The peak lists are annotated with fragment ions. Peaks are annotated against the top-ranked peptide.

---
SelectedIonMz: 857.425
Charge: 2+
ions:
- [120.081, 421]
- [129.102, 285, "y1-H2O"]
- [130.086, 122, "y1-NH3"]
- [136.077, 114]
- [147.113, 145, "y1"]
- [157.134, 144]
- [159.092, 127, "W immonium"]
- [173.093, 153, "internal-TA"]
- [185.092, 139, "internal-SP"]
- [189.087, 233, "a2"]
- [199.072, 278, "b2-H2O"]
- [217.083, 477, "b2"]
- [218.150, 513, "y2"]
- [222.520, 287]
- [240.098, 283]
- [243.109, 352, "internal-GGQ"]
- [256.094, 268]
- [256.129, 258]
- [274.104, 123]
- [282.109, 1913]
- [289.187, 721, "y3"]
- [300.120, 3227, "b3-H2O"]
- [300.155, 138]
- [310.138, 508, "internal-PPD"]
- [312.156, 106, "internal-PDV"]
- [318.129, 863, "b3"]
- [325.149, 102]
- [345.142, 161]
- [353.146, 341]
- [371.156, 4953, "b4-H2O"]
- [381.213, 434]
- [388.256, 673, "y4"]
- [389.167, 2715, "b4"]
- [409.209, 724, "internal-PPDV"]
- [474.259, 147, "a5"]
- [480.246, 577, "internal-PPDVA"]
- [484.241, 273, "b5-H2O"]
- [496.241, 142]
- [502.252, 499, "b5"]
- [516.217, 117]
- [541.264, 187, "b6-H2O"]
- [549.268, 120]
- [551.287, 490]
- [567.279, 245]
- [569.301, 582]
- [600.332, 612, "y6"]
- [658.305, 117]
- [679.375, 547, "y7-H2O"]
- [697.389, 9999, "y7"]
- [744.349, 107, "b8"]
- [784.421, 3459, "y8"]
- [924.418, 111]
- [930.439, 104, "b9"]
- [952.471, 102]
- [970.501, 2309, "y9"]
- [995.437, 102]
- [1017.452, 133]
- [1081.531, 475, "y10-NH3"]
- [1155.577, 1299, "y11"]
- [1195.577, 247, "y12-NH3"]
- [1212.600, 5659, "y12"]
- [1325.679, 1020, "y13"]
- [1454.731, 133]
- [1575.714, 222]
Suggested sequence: DTTAIGGQWSPPDVAAK
ID confidence: 0.99
PTMs: none; Molecular formula: C75H116N20O26; Matched intensity: 85%; Cleavages seen: 13 of 16; Protein match: AB hydrolase-1 domain-containing protein (BJF96_g7481, A0A2J8DPK6); Neutral mass: 1712.835 Da; Order not fixed by the main ion series: D1-T2, G7-Q8, P12-D13

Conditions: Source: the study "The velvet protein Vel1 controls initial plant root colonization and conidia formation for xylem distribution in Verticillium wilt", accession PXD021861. Organism: Verticillium dahliae JR2. Proteins were subjected to digestion with trypsin. Measured on Q Exactive HF. Multiply charged fragments may be listed at their singly charged m/z, since the data were charge-deconvoluted.